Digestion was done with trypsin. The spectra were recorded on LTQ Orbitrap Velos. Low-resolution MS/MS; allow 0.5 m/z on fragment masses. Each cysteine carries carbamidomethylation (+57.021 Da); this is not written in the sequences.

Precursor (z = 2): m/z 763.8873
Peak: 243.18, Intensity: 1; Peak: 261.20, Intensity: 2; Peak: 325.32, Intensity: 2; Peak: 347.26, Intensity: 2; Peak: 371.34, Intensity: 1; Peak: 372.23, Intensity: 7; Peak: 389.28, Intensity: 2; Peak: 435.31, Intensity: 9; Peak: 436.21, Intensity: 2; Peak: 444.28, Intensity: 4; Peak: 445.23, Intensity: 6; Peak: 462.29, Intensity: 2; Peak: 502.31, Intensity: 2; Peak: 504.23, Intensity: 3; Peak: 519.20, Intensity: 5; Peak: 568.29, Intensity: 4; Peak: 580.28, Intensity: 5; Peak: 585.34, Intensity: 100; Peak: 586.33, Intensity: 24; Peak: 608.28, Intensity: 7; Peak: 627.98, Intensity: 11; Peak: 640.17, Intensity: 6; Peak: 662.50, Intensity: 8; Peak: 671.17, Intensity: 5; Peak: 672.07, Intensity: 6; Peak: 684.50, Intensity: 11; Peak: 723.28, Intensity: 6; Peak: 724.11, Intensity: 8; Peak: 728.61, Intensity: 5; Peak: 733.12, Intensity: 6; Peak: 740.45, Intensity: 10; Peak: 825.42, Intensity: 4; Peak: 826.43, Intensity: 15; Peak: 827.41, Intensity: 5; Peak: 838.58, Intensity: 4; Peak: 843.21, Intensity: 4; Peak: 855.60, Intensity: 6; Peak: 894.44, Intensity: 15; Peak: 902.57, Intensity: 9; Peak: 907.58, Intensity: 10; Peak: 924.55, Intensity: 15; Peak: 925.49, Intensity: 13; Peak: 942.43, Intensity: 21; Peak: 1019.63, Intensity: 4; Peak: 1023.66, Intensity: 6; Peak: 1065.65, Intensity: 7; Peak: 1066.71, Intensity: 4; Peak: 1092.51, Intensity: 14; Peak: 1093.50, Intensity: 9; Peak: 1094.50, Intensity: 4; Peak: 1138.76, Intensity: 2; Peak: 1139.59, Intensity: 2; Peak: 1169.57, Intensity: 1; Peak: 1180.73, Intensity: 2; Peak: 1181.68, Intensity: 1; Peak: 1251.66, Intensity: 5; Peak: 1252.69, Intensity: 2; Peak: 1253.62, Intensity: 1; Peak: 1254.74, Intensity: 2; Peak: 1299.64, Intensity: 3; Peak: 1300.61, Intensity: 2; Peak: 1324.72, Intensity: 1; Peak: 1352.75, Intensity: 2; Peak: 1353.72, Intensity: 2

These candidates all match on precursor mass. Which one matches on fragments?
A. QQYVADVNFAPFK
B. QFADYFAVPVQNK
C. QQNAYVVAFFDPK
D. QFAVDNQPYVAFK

Option B: QFADYFAVPVQNK. The counts of b and y ions that match are 4 for A, 13 for B, 2 for C and 4 for D.

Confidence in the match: 99%
Labelled peaks:
261.20  y2
389.28  y3
585.34  y5
684.50  y6
902.57  y8
1065.65  y9
1180.73  y10
1251.66  y11
347.26  b3
462.29  b4
942.43  b8
243.18  y2-H2O
372.23  y3-NH3
568.29  y5-NH3
444.28  b4-H2O
445.23  b4-NH3
608.28  b5-NH3
825.42  b7-H2O
826.43  b7-NH3
924.55  b8-H2O
586.33  y5 isotope
827.41  b7-NH3 isotope
1066.71  y9 isotope
1181.68  y10 isotope
1252.69  y11 isotope